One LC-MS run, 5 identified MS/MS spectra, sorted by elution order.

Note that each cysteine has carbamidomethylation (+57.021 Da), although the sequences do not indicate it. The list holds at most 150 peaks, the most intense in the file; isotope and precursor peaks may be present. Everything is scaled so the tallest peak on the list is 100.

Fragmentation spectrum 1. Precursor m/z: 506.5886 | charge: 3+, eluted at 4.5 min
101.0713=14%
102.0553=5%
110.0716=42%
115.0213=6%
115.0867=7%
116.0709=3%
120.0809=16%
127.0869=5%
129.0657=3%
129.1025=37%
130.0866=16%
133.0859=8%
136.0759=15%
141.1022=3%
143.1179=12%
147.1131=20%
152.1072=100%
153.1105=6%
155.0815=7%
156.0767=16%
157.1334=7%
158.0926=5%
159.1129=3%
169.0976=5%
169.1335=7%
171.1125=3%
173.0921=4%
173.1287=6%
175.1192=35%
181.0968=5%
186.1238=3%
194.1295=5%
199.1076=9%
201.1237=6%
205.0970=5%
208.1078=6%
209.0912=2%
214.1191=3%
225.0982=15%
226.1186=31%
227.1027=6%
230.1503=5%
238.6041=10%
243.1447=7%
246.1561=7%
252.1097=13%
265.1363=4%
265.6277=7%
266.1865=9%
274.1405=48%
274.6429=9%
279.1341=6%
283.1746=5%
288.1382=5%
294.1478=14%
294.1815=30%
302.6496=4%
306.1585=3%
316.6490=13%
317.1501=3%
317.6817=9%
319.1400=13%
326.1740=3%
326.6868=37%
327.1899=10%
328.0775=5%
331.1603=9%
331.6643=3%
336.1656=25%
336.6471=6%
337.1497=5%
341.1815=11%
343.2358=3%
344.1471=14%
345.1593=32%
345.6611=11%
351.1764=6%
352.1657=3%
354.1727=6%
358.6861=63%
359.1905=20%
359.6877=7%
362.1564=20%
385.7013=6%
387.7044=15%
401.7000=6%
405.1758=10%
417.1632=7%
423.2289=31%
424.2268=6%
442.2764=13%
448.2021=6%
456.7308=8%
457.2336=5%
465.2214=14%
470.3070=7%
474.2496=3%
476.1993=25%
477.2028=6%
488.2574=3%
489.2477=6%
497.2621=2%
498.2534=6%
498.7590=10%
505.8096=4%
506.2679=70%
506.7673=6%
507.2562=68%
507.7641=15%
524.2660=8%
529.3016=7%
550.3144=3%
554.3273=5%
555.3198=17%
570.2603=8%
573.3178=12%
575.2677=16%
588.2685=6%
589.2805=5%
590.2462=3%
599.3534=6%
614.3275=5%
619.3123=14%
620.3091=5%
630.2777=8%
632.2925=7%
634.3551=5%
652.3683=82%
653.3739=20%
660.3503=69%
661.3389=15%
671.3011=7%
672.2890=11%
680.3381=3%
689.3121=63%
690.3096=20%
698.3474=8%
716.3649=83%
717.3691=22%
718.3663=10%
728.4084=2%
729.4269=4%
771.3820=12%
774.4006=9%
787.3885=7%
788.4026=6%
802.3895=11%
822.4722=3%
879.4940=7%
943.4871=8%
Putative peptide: SHHNVGGLPK[Crotonyl]EM[Oxidation]K
Match confidence: 99%
Precursor mass error: -1.1 ppm
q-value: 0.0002
Precursor neutral mass: 1516.744 Da
Marked peaks: 102.0553 [imm E]; 110.0716 [imm H]; 129.1025 [y(1)-H2O]; 130.0866 [y(1)-NH3]; 147.1131 [y(1)]; 214.1191 [internal VGG]; 225.0982 [b(2)]; 230.1503 [y(2)-CH4SO]; 238.6041 [b(4)++]; 279.1341 [b(5)-H2O++]; 288.1382 [b(5)++]; 294.1478 [y(2)]; 316.6490 [b(6)++]; 317.1501 [b(6)++ 13C]; 326.6868 [y(5)-CH4SO++]; 327.1899 [y(5)-CH4SO++ 13C]; 336.6471 [b(7)-NH3++]; 337.1497 [b(7)-NH3++ 13C]; 344.1471 [b(3)-H2O]; 345.1593 [b(7)++]; 345.6611 [b(7)++ 13C]; 351.1764 [internal HNV]; 358.6861 [y(5)++]; 359.1905 [y(3)-CH4SO]; 362.1564 [b(3)]; 401.7000 [b(8)++]; 405.1758 [y(3)-H2O]; 448.2021 [a(4)]; 476.1993 [b(4)]; 477.2028 [b(4) 13C]; 570.2603 [internal PK[Crotonyl]EM[Oxidation]]; 575.2677 [b(5)]; 619.3123 [y(4)]; 632.2925 [b(6)]; 652.3683 [y(5)-CH4SO]; 653.3739 [y(5)-CH4SO 13C]; 671.3011 [b(7)-H2O]; 672.2890 [b(7)-NH3]; 689.3121 [b(7)]; 690.3096 [b(7) 13C]; 698.3474 [y(5)-H2O]; 716.3649 [y(5)]; 717.3691 [y(5) 13C]; 718.3663 [y(5) 13C2]; 774.4006 [a(8)]; 802.3895 [b(8)]; 822.4722 [y(7)-CH4SO]; 879.4940 [y(8)-CH4SO]; 943.4871 [y(8)]

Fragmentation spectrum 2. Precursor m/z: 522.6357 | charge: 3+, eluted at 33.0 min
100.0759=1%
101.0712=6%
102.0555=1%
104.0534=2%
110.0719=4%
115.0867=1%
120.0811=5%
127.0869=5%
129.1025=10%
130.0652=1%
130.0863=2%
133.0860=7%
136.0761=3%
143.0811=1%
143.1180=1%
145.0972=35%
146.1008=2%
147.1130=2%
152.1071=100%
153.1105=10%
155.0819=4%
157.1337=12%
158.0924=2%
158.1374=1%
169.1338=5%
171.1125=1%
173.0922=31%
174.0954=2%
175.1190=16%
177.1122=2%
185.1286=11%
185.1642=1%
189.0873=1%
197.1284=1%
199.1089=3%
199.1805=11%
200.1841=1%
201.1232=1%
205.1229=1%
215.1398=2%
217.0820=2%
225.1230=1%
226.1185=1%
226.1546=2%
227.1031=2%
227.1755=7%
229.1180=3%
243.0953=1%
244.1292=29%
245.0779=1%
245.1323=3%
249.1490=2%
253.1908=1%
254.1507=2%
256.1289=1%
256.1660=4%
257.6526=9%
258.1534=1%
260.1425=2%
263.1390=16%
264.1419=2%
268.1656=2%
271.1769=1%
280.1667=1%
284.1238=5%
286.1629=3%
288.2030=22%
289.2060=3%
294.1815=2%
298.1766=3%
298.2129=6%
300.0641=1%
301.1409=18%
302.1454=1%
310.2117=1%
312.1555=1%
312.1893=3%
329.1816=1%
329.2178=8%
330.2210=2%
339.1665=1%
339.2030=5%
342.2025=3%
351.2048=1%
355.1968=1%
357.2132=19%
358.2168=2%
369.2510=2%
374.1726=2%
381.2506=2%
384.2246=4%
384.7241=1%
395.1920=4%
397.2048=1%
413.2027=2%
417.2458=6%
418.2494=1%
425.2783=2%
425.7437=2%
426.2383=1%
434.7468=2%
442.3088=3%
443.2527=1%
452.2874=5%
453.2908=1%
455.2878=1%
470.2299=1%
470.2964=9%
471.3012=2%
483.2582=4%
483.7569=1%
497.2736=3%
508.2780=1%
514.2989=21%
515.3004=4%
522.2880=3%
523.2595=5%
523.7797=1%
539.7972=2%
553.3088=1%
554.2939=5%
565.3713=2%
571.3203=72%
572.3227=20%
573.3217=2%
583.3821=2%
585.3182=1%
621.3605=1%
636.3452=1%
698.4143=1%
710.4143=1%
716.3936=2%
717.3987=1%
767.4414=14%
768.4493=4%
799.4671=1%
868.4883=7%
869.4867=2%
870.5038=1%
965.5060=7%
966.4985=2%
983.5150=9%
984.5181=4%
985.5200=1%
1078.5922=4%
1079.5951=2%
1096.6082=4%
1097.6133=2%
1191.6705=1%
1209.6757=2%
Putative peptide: TAAILLDTK[Crotonyl]GPEIR
Match confidence: 99%
Precursor mass error: +1.8 ppm
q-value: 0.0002
Precursor neutral mass: 1564.885 Da
Marked peaks: 102.0555 [imm E]; 115.0867 [internal AA-CO]; 143.0811 [internal AA]; 145.0972 [a(2)]; 146.1008 [a(2) 13C]; 155.0819 [b(2)-H2O]; 157.1337 [internal AI-CO]; 158.0924 [y(1)-NH3]; 158.1374 [internal AI-CO 13C]; 173.0922 [b(2)]; 174.0954 [b(2) 13C]; 175.1190 [y(1)]; 185.1286 [internal AI]; 189.0873 [internal DT-CO]; 199.1089 [internal PE-CO]; 199.1805 [internal IL-CO]; 200.1841 [internal IL-CO 13C]; 201.1232 [internal LD-CO]; 217.0820 [internal DT]; 226.1185 [b(3)-H2O]; 226.1546 [internal K[Crotonyl]G-CO]; 227.1031 [internal PE]; 227.1755 [internal IL]; 229.1180 [internal LD]; 244.1292 [b(3)]; 245.1323 [b(3) 13C]; 254.1507 [internal K[Crotonyl]G]; 256.1660 [internal AAI]; 257.6526 [y(4)++]; 258.1534 [y(4)++ 13C]; 271.1769 [y(2)-NH3]; 280.1667 [internal TK[Crotonyl]-H2O]; 284.1238 [internal GPE]; 286.1629 [y(5)++]; 288.2030 [y(2)]; 289.2060 [y(2) 13C]; 298.1766 [internal TK[Crotonyl]]; 298.2129 [internal AIL]; 329.2178 [a(4)]; 330.2210 [a(4) 13C]; 339.2030 [b(4)-H2O]; 342.2025 [internal LLD]; 351.2048 [internal K[Crotonyl]GP]; 355.1968 [internal TK[Crotonyl]G]; 357.2132 [b(4)]; 358.2168 [b(4) 13C]; 369.2510 [internal AAIL]; 384.2246 [y(6)++]; 384.7241 [y(6)++ 13C]; 395.1920 [internal DTK[Crotonyl]-H2O]; 413.2027 [internal DTK[Crotonyl]]; 417.2458 [y(3)]; 418.2494 [y(3) 13C]; 425.7437 [y(7)-H2O++]; 426.2383 [y(7)-NH3++]; 434.7468 [y(7)++]; 443.2527 [internal LLDT]; 452.2874 [b(5)-H2O]; 453.2908 [b(5)-H2O 13C]; 455.2878 [internal ILLD]; 470.2964 [b(5)]; 471.3012 [b(5) 13C]; 483.2582 [y(8)-H2O++]; 483.7569 [y(8)-H2O++ 13C]; 497.2736 [y(4)-NH3]; 514.2989 [y(4)]; 515.3004 [y(4) 13C]; 539.7972 [y(9)-H2O++]; 553.3088 [y(5)-H2O]; 554.2939 [y(5)-NH3]; 565.3713 [b(6)-H2O]; 571.3203 [y(5)]; 572.3227 [y(5) 13C]; 573.3217 [y(5) 13C2]; 583.3821 [b(6)]; 698.4143 [b(7)]; 767.4414 [y(6)]; 768.4493 [y(6) 13C]; 868.4883 [y(7)]; 869.4867 [y(7) 13C]; 965.5060 [y(8)-H2O]; 983.5150 [y(8)]; 984.5181 [y(8) 13C]; 985.5200 [y(8) 13C2]; 1078.5922 [y(9)-H2O]; 1079.5951 [y(9)-H2O 13C]; 1096.6082 [y(9)]; 1097.6133 [y(9) 13C]; 1191.6705 [y(10)-H2O]; 1209.6757 [y(10)]

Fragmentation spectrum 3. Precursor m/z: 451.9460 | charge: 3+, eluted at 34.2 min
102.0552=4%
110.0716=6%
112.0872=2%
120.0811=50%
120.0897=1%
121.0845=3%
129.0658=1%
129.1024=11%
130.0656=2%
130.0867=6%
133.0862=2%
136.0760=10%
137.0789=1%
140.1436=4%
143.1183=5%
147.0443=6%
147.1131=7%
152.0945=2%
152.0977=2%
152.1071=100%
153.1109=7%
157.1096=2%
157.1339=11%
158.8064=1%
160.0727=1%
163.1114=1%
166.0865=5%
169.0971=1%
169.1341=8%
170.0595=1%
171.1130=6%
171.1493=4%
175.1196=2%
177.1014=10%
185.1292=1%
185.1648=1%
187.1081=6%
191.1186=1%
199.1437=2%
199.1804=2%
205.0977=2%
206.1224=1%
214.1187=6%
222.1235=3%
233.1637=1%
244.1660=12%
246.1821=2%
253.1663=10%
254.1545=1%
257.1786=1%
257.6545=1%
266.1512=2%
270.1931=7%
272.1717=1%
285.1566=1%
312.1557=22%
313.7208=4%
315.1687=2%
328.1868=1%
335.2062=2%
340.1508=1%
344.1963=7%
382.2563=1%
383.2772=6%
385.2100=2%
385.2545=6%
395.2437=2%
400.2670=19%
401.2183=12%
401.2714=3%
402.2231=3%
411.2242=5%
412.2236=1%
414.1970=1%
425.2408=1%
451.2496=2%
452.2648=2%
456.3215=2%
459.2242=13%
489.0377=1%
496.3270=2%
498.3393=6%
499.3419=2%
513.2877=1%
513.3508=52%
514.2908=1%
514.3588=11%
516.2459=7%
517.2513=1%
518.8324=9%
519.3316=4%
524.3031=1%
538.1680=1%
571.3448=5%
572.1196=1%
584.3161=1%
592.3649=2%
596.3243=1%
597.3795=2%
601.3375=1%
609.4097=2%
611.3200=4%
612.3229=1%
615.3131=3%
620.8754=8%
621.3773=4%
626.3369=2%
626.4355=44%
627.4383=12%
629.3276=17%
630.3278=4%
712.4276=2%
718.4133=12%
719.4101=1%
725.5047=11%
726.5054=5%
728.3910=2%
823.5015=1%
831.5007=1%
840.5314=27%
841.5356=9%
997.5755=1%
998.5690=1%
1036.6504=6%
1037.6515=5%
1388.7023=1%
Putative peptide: LGFK[Crotonyl]DVLIRPK
Match confidence: 99%
Precursor mass error: -1.4 ppm
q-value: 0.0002
Precursor neutral mass: 1352.816 Da
Marked peaks: 112.0872 [imm R-NH3]; 120.0811 [imm F]; 121.0845 [imm F 13C]; 129.1024 [y(1)-H2O]; 130.0867 [y(1)-NH3]; 143.1183 [a(2)]; 147.1131 [y(1)]; 171.1130 [b(2)]; 177.1014 [internal GF-CO]; 205.0977 [internal GF]; 244.1660 [y(2)]; 257.1786 [y(4)++]; 257.6545 [b(4)++]; 270.1931 [internal IR]; 312.1557 [internal K[Crotonyl]D]; 313.7208 [y(5)++]; 315.1687 [b(5)++]; 328.1868 [internal DVL]; 344.1963 [internal FK[Crotonyl]]; 382.2563 [y(3)-H2O]; 383.2772 [internal LIR]; 395.2437 [y(9)+++]; 400.2670 [y(3)]; 401.2183 [internal GFK[Crotonyl]]; 401.2714 [y(3) 13C]; 402.2231 [internal GFK[Crotonyl] 13C]; 411.2242 [internal K[Crotonyl]DV]; 412.2236 [internal K[Crotonyl]DV 13C]; 459.2242 [internal FK[Crotonyl]D]; 496.3270 [y(4)-NH3]; 513.3508 [y(4)]; 514.3588 [y(4) 13C]; 516.2459 [internal GFK[Crotonyl]D]; 517.2513 [internal GFK[Crotonyl]D 13C]; 518.8324 [y(8)++]; 519.3316 [y(8)++ 13C]; 592.3649 [y(9)++]; 601.3375 [a(5)]; 609.4097 [y(5)-NH3]; 611.3200 [b(5)-H2O]; 612.3229 [b(5)-H2O 13C]; 620.8754 [y(10)++]; 621.3773 [y(10)++ 13C]; 626.4355 [y(5)]; 627.4383 [y(5) 13C]; 629.3276 [b(5)]; 630.3278 [b(5) 13C]; 725.5047 [y(6)]; 726.5054 [y(6) 13C]; 823.5015 [y(7)-NH3]; 840.5314 [y(7)]; 841.5356 [y(7) 13C]; 1036.6504 [y(8)]; 1037.6515 [y(8) 13C]

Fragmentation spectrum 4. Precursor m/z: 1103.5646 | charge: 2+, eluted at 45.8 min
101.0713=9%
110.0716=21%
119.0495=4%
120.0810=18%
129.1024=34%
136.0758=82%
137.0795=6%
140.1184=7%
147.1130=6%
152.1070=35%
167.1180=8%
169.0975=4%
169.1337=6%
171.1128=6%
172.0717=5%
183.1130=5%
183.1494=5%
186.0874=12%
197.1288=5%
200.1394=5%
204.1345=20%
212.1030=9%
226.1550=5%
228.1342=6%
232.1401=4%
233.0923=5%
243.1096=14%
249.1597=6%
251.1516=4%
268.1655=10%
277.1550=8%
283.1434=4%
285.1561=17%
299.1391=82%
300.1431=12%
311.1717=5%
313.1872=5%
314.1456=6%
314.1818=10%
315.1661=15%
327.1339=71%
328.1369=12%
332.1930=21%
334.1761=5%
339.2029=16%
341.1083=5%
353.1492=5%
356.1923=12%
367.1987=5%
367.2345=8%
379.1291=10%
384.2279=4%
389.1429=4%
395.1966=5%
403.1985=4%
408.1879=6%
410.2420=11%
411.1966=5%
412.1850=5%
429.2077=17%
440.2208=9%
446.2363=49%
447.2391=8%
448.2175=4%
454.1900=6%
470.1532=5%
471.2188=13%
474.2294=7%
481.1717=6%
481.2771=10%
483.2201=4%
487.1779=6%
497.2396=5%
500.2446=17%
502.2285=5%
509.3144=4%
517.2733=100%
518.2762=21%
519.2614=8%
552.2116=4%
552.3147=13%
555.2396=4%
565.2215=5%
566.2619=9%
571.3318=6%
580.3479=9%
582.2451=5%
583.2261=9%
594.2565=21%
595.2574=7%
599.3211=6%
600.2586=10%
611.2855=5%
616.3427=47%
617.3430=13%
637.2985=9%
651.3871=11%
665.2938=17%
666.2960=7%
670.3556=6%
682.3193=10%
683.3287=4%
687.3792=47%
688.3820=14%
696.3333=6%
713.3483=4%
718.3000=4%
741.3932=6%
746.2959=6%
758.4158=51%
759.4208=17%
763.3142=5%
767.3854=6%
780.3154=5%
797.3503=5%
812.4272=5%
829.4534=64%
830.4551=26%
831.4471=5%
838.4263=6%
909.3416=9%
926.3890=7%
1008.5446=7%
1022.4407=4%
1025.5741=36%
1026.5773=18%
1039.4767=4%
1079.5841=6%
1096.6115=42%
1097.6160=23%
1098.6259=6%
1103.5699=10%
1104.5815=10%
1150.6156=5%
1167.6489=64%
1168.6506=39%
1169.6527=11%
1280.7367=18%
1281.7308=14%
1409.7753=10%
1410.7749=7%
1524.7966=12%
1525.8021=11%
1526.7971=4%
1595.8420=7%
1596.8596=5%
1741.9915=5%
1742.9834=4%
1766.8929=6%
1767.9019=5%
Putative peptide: YYLGNADEIAAK[Crotonyl]AAAVANQGK
Match confidence: 99%
Precursor mass error: +3.6 ppm
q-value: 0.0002
Precursor neutral mass: 2205.115 Da
Marked peaks: 101.0713 [imm Q]; 129.1024 [y(1)-H2O]; 136.0758 [imm Y]; 137.0795 [imm Y 13C]; 147.1130 [y(1)]; 171.1128 [internal LG]; 172.0717 [internal GN]; 186.0874 [internal NA]; 204.1345 [y(2)]; 243.1096 [internal NQ]; 249.1597 [internal YL-CO]; 268.1655 [internal AK[Crotonyl]]; 277.1550 [internal YL]; 285.1561 [internal LGN]; 299.1391 [a(2)]; 300.1431 [a(2) 13C]; 313.1872 [internal AAAV]; 314.1456 [internal ANQ]; 314.1818 [y(3)-H2O]; 315.1661 [y(3)-NH3]; 327.1339 [b(2)]; 328.1369 [b(2) 13C]; 332.1930 [y(3)]; 334.1761 [internal YLG]; 339.2029 [internal AAK[Crotonyl]]; 356.1923 [internal LGNA]; 410.2420 [internal AAK[Crotonyl]A]; 429.2077 [y(4)-NH3]; 440.2208 [b(3)]; 446.2363 [y(4)]; 447.2391 [y(4) 13C]; 448.2175 [internal YLGN]; 497.2396 [b(4)]; 500.2446 [y(5)-NH3]; 517.2733 [y(5)]; 518.2762 [y(5) 13C]; 594.2565 [b(5)-NH3]; 595.2574 [b(5)-NH3 13C]; 599.3211 [y(6)-NH3]; 611.2855 [b(5)]; 616.3427 [y(6)]; 617.3430 [y(6) 13C]; 665.2938 [b(6)-NH3]; 666.2960 [b(6)-NH3 13C]; 670.3556 [y(7)-NH3]; 682.3193 [b(6)]; 683.3287 [b(6) 13C]; 687.3792 [y(7)]; 688.3820 [y(7) 13C]; 741.3932 [y(8)-NH3]; 758.4158 [y(8)]; 759.4208 [y(8) 13C]; 780.3154 [b(7)-NH3]; 797.3503 [b(7)]; 812.4272 [y(9)-NH3]; 829.4534 [y(9)]; 830.4551 [y(9) 13C]; 926.3890 [b(8)]; 1008.5446 [y(10)-NH3]; 1022.4407 [b(9)-NH3]; 1025.5741 [y(10)]; 1026.5773 [y(10) 13C]; 1039.4767 [b(9)]; 1079.5841 [y(11)-NH3]; 1096.6115 [y(11)]; 1097.6160 [y(11) 13C]; 1098.6259 [y(11) 13C2]; 1150.6156 [y(12)-NH3]; 1167.6489 [y(12)]; 1168.6506 [y(12) 13C]; 1169.6527 [y(12) 13C2]; 1280.7367 [y(13)]; 1281.7308 [y(13) 13C]; 1409.7753 [y(14)]; 1410.7749 [y(14) 13C]; 1524.7966 [y(15)]; 1525.8021 [y(15) 13C]; 1526.7971 [y(15) 13C2]; 1595.8420 [y(16)]; 1766.8929 [y(18)]; 1767.9019 [y(18) 13C]

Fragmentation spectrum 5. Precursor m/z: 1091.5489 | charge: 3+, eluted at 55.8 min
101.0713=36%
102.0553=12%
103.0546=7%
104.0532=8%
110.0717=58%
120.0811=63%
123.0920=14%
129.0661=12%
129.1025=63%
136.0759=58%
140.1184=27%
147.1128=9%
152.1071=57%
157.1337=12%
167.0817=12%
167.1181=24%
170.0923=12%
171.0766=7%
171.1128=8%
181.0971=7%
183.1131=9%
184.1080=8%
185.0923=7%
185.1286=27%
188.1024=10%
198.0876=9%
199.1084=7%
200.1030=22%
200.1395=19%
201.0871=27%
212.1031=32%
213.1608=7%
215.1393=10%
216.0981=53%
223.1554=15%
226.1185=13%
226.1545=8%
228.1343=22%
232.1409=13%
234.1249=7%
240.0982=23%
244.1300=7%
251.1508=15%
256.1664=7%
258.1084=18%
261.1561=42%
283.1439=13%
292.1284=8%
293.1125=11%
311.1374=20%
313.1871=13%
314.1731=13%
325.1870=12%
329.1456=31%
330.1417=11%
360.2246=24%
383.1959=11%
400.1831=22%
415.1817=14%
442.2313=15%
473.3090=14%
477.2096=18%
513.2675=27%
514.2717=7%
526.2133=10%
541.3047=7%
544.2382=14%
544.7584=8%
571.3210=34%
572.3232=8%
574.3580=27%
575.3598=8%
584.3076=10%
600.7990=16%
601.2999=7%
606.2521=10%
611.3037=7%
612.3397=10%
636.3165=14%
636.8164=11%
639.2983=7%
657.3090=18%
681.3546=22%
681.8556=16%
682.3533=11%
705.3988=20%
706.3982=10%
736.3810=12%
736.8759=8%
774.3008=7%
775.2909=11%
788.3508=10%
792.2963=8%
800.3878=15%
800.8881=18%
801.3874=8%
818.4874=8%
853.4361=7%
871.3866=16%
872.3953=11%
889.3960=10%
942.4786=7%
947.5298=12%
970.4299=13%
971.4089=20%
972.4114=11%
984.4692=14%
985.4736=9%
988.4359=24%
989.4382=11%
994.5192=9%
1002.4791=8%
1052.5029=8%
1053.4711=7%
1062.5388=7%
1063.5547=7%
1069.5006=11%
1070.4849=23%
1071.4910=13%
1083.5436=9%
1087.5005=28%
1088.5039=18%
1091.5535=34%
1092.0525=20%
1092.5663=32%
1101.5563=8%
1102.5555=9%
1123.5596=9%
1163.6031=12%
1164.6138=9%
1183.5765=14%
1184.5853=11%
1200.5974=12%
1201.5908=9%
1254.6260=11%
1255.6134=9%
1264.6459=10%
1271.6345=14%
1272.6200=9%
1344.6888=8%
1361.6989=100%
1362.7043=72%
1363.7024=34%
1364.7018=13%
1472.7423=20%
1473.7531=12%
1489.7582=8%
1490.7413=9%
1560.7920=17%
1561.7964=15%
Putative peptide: NTNFEDAK[Crotonyl]VLAEQALAQPTTDELMTLVNK
Match confidence: 99%
Precursor mass error: -1.0 ppm
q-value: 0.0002
Precursor neutral mass: 3271.625 Da
Marked peaks: 101.0713 [imm Q]; 102.0553 [imm E]; 104.0532 [imm M]; 120.0811 [imm F]; 129.1025 [y(1)-H2O]; 147.1128 [y(1)]; 188.1024 [a(2)]; 198.0876 [b(2)-H2O]; 216.0981 [b(2)]; 244.1300 [y(2)-NH3]; 256.1664 [internal ALA]; 261.1561 [y(2)]; 311.1374 [internal AEQ-H2O]; 313.1871 [internal QAL]; 314.1731 [internal LAE]; 329.1456 [internal AEQ]; 330.1417 [b(3)]; 360.2246 [y(3)]; 383.1959 [internal DAK[Crotonyl]]; 400.1831 [internal AEQA]; 415.1817 [internal PTTD]; 442.2313 [internal LAEQ]; 473.3090 [y(4)]; 477.2096 [b(4)]; 574.3580 [y(5)]; 575.3598 [y(5) 13C]; 600.7990 [b(10)++]; 601.2999 [b(10)++ 13C]; 606.2521 [b(5)]; 636.3165 [b(11)++]; 636.8164 [b(11)++ 13C]; 657.3090 [internal PTTDEL]; 681.3546 [y(12)++]; 681.8556 [y(12)++ 13C]; 682.3533 [y(12)++ 13C2]; 705.3988 [y(6)]; 706.3982 [y(6) 13C]; 736.3810 [y(13)-H2O++]; 736.8759 [y(13)-H2O++ 13C]; 774.3008 [b(7)-H2O]; 775.2909 [b(7)-NH3]; 800.3878 [b(14)++]; 800.8881 [b(14)++ 13C]; 801.3874 [b(14)++ 13C2]; 818.4874 [y(7)]; 947.5298 [y(8)]; 970.4299 [b(8)-H2O]; 971.4089 [b(8)-NH3]; 972.4114 [b(8)-NH3 13C]; 988.4359 [b(8)]; 989.4382 [b(8) 13C]; 1069.5006 [b(9)-H2O]; 1070.4849 [b(9)-NH3]; 1071.4910 [b(9)-NH3 13C]; 1087.5005 [b(9)]; 1088.5039 [b(9) 13C]; 1091.5535 [precursor+++]; 1163.6031 [y(10)]; 1164.6138 [y(10) 13C]; 1183.5765 [b(10)-NH3]; 1184.5853 [b(10)-NH3 13C]; 1200.5974 [b(10)]; 1201.5908 [b(10) 13C]; 1264.6459 [y(11)]; 1271.6345 [b(11)]; 1361.6989 [y(12)]; 1362.7043 [y(12) 13C]; 1363.7024 [y(12) 13C2]; 1364.7018 [y(12) 13C3]; 1472.7423 [y(13)-NH3]; 1473.7531 [y(13)-NH3 13C]; 1489.7582 [y(13)]; 1560.7920 [y(14)]; 1561.7964 [y(14) 13C]

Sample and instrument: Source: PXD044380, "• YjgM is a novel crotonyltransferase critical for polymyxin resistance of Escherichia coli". Taxon: Escherichia coli. Sample conditions: material: whole-cell protein; genotype: wild type; extract: crotonyl-lysine peptide enrichment. The protease here was trypsin. MS2 spectra: HCD, acquired on Q Exactive.